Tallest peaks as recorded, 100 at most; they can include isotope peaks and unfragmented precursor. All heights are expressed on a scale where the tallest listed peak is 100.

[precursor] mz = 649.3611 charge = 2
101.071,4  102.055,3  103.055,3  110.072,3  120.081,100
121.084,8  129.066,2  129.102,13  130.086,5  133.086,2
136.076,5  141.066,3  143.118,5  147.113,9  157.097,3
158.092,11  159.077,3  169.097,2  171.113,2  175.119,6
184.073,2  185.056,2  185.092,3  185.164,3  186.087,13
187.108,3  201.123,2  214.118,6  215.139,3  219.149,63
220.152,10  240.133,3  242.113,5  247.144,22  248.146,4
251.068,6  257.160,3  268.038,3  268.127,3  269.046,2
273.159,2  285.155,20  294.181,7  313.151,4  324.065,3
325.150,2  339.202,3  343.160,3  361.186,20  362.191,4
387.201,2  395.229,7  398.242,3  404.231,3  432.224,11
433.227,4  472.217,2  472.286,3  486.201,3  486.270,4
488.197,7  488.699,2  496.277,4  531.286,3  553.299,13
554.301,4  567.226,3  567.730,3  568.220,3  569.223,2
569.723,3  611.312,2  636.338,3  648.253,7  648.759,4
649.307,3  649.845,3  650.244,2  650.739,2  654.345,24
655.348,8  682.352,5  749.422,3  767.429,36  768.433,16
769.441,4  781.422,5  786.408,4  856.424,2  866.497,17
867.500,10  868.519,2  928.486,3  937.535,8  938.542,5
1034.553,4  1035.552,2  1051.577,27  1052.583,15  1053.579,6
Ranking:
#1 FVNAVITGTTFK: 0.99
Theoretical neutral mass: 1296.7078 Da | Precursor mass error: -0.1 ppm | Intensity explained: 77% | Backbone bonds with an ion: 10 of 11 | Protein: Thylakoid lumenal 17.4 kDa protein, chloroplastic (D9Q98_006787, A0A9D4TIZ2) | Residues: 173-184 | Protein's organism: Chlorella vulgaris | Precursor neutral mass: 1296.708 Da | Order not shown by the fragments: F1-V2
Fragment ions:
120.081 immonium F
219.149 a2
767.429 y7
1051.577 y10
654.345 y6
247.144 b2
285.155 internal-VNA
361.186 b3
866.497 y8
768.433 y7 isotope
1052.583 y10 isotope
129.102 y1-H2O
553.299 y5
186.087 internal-NA
432.224 b4
158.092 internal-NA-CO
867.500 y8 isotope
220.152 a2 isotope
147.113 y1
121.084 immonium F isotope
937.535 y9
655.348 y6 isotope
395.229 y3
294.181 y2
214.118 internal-VN
1053.579 y10 2nd isotope
938.542 y9 isotope
130.086 y1-NH3
143.118 internal-AV-CO
362.191 b3 isotope
769.441 y7 2nd isotope
248.146 b2 isotope
496.277 y4
1034.553 y10-NH3
554.301 y5 isotope
433.227 b4 isotope
404.231 a4
749.422 y7-H2O
398.242 internal-NAVI
636.338 y6-H2O
159.077 internal-TG
215.139 internal-IT
141.066 internal-TG-H2O
171.113 internal-AV
1035.552 y10-NH3 isotope

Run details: The sample analysed here came from Chlorella vulgaris. Sample conditions: material: whole cells; treatment: spark discharge; extract: pellet; time: directly processed. The protease used was trypsin. The mass spectrometer used was Q Exactive, with HCD as the fragmentation method.